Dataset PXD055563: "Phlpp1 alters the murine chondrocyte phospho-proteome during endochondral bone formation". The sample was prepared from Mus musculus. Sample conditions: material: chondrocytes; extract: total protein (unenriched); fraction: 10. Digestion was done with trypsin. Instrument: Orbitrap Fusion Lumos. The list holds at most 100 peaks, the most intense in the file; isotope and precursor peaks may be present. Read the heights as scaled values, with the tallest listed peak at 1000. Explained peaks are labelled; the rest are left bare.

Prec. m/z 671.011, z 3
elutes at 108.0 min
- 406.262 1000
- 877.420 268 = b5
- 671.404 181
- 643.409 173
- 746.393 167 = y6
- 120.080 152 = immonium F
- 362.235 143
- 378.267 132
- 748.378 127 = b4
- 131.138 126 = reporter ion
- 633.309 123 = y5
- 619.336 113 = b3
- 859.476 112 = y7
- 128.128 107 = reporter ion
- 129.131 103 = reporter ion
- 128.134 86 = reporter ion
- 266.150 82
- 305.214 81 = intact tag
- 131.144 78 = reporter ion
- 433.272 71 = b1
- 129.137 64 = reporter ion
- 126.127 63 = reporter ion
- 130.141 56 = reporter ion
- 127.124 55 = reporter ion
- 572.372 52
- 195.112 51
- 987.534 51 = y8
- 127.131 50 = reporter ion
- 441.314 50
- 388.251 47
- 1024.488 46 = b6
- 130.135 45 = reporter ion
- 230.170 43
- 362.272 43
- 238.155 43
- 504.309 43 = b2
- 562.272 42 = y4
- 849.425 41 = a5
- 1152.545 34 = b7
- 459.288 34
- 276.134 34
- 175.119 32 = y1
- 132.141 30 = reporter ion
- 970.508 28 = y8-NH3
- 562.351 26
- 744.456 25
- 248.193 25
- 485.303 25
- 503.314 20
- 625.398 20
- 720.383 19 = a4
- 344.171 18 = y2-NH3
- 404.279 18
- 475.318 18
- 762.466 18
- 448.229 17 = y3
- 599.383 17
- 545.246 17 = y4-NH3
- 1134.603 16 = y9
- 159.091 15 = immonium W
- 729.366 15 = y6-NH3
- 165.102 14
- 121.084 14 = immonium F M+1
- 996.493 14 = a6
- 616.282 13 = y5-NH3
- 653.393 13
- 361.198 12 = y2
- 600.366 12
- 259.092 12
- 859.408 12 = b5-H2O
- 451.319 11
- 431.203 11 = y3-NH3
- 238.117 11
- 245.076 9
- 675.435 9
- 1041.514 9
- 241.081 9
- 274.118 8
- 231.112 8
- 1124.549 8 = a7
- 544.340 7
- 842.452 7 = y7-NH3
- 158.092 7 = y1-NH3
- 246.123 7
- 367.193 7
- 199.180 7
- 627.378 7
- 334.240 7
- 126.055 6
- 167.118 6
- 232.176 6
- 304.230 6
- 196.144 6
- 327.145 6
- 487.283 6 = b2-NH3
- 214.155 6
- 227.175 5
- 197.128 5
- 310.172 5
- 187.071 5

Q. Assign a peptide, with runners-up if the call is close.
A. [+304.2071]-QADEEFQILANSWR
Confidence: 0.99
Other candidates: nothing close

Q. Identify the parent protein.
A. Dolichyl-diphosphooligosaccharide--protein glycosyltransferase subunit MAGT1 (Magt1, Q9CQY5), residues 92 to 105.

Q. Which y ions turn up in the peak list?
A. y1, y2, y3, y4, y5, y6, y7, y8 and y9.

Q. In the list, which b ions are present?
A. b1, b2, b3, b4, b5, b6 and b7.